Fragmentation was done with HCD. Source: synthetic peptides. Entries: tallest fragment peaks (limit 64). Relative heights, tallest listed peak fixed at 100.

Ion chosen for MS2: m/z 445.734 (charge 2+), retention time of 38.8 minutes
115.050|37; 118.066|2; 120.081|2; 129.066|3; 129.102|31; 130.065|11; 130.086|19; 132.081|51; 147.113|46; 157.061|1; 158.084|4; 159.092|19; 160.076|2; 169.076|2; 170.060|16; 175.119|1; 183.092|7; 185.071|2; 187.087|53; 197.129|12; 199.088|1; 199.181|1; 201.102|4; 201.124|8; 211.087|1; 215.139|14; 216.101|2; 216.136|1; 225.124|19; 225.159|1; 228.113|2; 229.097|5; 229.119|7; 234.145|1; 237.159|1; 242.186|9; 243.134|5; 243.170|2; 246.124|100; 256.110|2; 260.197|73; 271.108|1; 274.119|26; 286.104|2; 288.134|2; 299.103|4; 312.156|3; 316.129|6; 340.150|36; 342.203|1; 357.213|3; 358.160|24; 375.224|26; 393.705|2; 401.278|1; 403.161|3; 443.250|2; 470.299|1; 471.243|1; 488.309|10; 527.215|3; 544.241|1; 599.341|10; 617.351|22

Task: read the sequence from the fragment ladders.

The precursor, m/z 445.734 with charge state 2+, has neutral mass 889.453 Da.

The y series goes from the C-terminus, and its starting value is water plus a proton (19.018):
y1 147.113: +128.095 = K
y2 260.197: +113.084 = L/I
y3 375.224: +115.027 = D
y4 488.309: +113.085 = L/I
y5 617.351: +129.042 = E
From the last y ion to the whole peptide (MH+): 273.11 = a mass that would fit C(+57.02) + L/I, or S + W

The b series is read from the N-terminus and starts from a proton (1.007):
b2 274.119: +273.112 = a mass that would fit C(+57.02) + L/I, or S + W
b3 403.161: +129.042 = E

Sequence with mass gaps: {273.112}ELDLK. L = Leu or Ile.

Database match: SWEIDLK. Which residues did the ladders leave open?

273.112 Da is SW, whose residues add up to 273.111.
Peptide mass: 889.455 Da (calculated).

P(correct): 0.99
Ions assigned: {"129.102": "y1-18", "130.086": "y1-17", "147.113": "y1", "159.092": "imm(W)", "201.124": "ID-28 internal", "215.139": "EI-28 internal", "225.124": "EI-18 internal", "229.119": "ID internal", "242.186": "y2-18", "243.134": "EI internal", "243.170": "y2-17", "246.124": "a2", "256.110": "b2-18", "260.197": "y2", "274.119": "b2", "288.134": "WE-28 internal", "316.129": "WE internal", "340.150": "EID-18 internal", "342.203": "IDL internal", "357.213": "y3-18", "358.160": "EID internal", "375.224": "y3", "393.705": "y6-17^2", "403.161": "b3", "470.299": "y4-18", "471.243": "EIDL internal", "488.309": "y4", "544.241": "WEID internal", "599.341": "y5-18", "617.351": "y5"}